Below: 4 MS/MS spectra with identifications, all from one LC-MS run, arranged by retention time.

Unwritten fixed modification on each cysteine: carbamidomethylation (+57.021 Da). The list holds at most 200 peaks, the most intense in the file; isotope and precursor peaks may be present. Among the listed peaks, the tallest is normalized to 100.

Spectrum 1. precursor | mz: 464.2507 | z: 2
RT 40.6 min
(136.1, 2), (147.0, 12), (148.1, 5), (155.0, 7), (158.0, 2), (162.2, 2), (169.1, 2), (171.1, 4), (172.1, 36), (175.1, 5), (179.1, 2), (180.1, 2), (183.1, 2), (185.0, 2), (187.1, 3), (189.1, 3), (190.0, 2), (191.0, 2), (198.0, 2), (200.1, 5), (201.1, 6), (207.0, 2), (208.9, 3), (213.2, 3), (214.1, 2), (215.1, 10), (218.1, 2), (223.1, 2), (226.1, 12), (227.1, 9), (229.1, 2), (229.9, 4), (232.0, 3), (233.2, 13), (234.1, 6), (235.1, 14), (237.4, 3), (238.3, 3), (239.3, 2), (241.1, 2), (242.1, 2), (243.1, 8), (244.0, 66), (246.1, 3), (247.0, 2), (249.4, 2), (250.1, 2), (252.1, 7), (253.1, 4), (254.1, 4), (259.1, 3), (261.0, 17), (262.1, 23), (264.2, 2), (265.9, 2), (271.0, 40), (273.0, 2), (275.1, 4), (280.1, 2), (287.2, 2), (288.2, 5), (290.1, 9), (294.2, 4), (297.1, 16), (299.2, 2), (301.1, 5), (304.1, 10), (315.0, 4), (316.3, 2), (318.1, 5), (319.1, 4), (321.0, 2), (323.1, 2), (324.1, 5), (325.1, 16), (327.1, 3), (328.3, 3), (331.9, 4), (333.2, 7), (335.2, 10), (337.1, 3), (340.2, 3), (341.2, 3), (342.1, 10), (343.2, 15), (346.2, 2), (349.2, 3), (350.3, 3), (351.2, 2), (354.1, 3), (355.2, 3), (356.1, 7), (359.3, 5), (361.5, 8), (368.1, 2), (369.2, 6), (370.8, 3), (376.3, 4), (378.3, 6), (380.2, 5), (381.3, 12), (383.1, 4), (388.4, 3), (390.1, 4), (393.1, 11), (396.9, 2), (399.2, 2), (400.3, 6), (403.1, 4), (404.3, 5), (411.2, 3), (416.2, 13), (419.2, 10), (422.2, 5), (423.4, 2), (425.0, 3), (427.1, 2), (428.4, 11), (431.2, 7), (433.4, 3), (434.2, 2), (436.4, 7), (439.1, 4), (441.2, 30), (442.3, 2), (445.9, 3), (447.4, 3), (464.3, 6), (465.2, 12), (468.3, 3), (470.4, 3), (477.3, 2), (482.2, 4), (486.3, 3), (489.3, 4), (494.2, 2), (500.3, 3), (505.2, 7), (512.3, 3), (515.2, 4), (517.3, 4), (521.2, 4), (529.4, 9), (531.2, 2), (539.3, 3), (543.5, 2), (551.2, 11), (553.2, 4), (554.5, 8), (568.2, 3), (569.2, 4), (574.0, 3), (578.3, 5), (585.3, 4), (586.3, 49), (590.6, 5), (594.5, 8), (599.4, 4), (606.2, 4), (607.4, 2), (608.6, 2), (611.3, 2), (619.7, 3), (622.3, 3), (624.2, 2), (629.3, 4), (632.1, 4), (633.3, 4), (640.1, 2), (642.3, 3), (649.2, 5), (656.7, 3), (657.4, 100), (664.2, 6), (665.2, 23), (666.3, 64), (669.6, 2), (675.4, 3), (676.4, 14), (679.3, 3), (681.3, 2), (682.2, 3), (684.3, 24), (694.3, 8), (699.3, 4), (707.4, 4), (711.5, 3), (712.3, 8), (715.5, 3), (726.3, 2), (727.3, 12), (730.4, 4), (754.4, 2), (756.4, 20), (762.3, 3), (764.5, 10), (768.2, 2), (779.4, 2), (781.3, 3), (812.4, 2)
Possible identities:
* GNVADQVPK | secure
Modifications: none; Theoretical neutral mass: 926.4821 Da; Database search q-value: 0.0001; Precursor neutral mass: 926.487 Da
Interpreted peaks:
mz,ion
147.0,y1
172.1,b2
226.1,y2-H2O
243.1,a3
244.0,y2
271.0,b3
324.1,b4-H2O
325.1,b4-NH3 or y3-H2O
342.1,b4
343.2,y3
439.1,b5-H2O
585.3,b6
586.3,y5
657.4,y6
666.3,b7-H2O
684.3,b7
756.4,y7
781.3,b8

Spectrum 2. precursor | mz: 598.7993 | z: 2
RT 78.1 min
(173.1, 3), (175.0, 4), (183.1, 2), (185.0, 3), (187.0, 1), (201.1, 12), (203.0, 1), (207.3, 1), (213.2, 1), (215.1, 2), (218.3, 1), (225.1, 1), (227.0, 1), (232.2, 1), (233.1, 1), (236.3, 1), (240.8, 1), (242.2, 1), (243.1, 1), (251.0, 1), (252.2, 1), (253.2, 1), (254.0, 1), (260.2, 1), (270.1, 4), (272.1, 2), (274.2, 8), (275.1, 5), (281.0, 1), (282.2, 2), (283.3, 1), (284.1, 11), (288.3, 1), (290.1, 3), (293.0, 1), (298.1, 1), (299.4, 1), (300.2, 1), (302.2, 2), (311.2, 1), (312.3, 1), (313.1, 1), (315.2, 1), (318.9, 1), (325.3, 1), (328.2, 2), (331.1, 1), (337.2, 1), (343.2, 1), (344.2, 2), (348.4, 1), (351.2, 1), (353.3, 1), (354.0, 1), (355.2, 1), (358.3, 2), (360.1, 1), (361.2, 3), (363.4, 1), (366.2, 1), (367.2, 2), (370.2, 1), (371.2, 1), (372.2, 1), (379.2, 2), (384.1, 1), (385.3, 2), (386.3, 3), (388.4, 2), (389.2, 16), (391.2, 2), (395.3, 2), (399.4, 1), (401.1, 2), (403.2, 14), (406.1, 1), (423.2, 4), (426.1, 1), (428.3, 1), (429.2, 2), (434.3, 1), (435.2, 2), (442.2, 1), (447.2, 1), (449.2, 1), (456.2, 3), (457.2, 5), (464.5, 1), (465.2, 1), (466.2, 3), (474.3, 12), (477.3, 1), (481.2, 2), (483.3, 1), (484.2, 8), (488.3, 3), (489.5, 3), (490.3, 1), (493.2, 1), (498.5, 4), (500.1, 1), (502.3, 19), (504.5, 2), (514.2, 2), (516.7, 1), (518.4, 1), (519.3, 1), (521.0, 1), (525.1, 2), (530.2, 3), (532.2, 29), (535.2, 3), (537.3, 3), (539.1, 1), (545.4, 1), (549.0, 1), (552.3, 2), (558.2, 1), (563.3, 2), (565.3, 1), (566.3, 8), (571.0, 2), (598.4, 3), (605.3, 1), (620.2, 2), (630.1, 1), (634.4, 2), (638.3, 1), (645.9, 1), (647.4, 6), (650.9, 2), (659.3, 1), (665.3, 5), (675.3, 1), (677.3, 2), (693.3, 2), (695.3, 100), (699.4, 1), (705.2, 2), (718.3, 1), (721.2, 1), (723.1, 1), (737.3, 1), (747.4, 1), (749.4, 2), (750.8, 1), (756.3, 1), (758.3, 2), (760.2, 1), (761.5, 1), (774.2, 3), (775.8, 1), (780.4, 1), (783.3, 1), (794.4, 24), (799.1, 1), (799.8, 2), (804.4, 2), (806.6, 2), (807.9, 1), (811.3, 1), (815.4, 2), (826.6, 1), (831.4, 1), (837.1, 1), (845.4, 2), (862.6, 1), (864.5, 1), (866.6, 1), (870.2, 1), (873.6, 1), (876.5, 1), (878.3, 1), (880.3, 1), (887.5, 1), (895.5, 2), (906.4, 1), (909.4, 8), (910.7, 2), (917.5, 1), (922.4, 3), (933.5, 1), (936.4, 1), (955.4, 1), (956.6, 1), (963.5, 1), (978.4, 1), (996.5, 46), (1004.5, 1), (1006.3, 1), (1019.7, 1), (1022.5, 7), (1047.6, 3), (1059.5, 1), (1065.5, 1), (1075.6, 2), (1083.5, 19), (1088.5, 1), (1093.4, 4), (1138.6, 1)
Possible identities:
* ISSDVYEEVR | secure
Modifications: none; Theoretical neutral mass: 1195.5721 Da; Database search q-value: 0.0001; Precursor neutral mass: 1195.584 Da
Interpreted peaks:
mz,ion
173.1,a2
175.0,y1
201.1,b2
270.1,b3-H2O
274.2,y2
403.2,b4 or y3
474.3,a5
484.2,b5-H2O
502.3,b5
514.2,y4-H2O
532.2,y4
647.4,b6-H2O
665.3,b6
695.3,y5
794.4,y6
909.4,y7
996.5,y8
1022.5,b9
1083.5,y9

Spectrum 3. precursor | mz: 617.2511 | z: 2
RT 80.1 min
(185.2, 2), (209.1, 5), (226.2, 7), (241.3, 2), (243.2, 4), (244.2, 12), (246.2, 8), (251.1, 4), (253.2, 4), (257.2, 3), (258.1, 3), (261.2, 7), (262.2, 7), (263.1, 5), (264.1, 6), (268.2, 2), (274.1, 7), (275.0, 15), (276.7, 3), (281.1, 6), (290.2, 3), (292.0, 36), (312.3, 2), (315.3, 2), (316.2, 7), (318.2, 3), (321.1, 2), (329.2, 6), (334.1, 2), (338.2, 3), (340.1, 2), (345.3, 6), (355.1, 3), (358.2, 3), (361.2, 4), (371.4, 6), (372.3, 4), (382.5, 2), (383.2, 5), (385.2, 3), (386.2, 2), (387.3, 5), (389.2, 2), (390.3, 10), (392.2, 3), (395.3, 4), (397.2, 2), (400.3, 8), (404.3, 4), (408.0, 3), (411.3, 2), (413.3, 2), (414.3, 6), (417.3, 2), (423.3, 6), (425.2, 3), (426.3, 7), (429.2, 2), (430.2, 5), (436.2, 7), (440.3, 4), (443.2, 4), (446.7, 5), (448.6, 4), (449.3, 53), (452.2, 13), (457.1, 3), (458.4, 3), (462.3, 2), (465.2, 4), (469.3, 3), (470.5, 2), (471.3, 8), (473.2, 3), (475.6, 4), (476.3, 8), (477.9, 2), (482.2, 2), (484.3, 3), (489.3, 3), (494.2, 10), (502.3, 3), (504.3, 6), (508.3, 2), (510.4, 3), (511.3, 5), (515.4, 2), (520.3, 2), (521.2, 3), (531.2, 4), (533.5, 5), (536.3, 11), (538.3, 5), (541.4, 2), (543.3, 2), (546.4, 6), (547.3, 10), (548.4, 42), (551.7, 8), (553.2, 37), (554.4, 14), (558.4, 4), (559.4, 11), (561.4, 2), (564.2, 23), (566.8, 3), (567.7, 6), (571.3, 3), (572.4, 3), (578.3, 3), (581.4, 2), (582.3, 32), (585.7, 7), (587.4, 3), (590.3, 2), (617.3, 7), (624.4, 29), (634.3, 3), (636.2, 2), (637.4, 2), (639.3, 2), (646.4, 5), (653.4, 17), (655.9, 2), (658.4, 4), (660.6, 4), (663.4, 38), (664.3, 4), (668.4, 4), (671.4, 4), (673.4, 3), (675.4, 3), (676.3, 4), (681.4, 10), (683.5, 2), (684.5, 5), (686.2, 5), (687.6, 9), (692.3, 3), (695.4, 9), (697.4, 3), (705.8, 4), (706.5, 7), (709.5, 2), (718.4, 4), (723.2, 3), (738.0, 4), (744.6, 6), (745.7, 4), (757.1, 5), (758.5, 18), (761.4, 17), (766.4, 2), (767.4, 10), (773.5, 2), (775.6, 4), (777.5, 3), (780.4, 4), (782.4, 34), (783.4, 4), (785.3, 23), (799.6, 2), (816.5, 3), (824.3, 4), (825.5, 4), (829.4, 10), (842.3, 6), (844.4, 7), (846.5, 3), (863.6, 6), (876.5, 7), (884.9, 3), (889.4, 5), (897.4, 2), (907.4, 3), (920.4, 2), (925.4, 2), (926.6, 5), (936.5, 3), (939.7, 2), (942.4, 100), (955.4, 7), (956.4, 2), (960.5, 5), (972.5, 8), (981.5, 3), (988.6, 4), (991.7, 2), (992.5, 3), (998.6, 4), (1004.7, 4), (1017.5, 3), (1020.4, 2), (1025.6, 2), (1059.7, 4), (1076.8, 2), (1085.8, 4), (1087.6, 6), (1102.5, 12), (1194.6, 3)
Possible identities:
* MCCSFVGMNK | secure
Modifications: only the fixed ones; Theoretical neutral mass: 1232.4810 Da; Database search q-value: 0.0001; Protein's organism: Leishmania donovani; Precursor neutral mass: 1232.488 Da
Interpreted peaks:
mz,ion
244.2,y2-NH3
261.2,y2
264.1,a2
274.1,b2-H2O
275.0,y5++ or b2-NH3
292.0,b2
449.3,y4
452.2,b3
548.4,y5
686.2,b5
695.4,y6
767.4,b6-H2O
782.4,y7
783.4,y7 iso1
785.3,b6
942.4,y8
1102.5,y9

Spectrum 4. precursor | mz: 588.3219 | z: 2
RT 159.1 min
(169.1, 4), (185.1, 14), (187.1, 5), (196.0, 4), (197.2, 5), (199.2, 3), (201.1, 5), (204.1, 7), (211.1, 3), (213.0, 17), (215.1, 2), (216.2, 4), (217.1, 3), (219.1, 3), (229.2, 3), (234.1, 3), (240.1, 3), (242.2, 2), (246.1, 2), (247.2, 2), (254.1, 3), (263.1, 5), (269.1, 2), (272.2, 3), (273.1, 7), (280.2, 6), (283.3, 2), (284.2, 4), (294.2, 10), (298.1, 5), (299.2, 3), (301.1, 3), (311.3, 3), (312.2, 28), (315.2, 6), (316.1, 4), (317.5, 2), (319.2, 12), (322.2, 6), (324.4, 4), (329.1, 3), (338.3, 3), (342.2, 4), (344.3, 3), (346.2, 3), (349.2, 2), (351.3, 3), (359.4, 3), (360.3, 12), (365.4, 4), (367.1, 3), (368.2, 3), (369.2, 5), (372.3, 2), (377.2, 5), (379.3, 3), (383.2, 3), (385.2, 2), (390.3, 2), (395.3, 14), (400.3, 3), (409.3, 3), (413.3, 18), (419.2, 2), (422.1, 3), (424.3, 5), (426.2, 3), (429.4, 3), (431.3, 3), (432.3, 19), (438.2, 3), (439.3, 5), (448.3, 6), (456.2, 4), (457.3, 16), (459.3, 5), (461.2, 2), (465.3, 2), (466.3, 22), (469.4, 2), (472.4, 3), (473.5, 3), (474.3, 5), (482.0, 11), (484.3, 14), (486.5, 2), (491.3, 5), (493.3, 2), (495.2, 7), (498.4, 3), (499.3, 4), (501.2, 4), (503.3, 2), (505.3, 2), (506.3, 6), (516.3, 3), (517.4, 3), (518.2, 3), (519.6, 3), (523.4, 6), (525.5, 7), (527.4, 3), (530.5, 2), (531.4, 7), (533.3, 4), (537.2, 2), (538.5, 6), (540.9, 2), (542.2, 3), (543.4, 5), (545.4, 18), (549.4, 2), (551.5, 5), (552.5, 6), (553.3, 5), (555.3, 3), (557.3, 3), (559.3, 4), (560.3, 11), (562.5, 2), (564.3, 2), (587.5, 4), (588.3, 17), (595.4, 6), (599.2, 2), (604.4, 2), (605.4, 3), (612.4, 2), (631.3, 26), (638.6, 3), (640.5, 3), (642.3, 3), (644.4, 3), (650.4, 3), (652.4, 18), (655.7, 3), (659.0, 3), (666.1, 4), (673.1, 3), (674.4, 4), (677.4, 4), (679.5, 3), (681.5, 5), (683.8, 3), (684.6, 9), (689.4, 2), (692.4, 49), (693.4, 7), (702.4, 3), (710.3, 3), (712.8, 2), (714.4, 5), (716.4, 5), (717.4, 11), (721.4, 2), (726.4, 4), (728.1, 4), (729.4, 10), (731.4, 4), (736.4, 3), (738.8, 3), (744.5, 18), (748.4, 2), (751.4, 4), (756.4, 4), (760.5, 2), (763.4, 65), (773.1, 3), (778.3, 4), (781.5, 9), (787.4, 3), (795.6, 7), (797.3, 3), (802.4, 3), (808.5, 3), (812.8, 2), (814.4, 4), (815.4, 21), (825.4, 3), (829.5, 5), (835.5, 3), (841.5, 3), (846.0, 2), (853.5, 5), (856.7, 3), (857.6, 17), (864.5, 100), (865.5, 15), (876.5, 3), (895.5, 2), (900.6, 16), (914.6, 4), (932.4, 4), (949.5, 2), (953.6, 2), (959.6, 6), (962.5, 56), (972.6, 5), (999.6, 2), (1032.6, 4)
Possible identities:
* DPVTAFILDGK | secure
Modifications: none; Theoretical neutral mass: 1174.6234 Da; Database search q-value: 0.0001; Precursor neutral mass: 1174.629 Da
Interpreted peaks:
mz,ion
185.1,a2
213.0,b2
294.2,b3-H2O
312.2,b3
319.2,y3
395.3,b4-H2O
413.3,b4
432.3,y4
466.3,b5-H2O
484.3,b5
545.4,y5
631.3,b6
692.4,y6
693.4,y6 iso1
726.4,b7-H2O
744.5,b7
763.4,y7
857.6,b8
864.5,y8
865.5,y8 iso1
972.6,b9

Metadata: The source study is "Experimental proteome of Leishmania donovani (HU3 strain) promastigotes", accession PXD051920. Taxonomy: Leishmania donovani. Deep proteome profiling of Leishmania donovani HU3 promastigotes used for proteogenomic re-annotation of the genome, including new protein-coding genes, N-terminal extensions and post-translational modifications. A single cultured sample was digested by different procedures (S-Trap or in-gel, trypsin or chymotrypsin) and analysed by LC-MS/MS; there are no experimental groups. Conditions of this sample: strain: HU3; material: promastigote cells; time: mid-logarithmic growth phase; medium: RPMI with 10% fetal bovine serum and hemin. Digest: trypsin. MS/MS acquired on LTQ Orbitrap Velos. Low-resolution MS/MS; allow 0.5 m/z on fragment masses.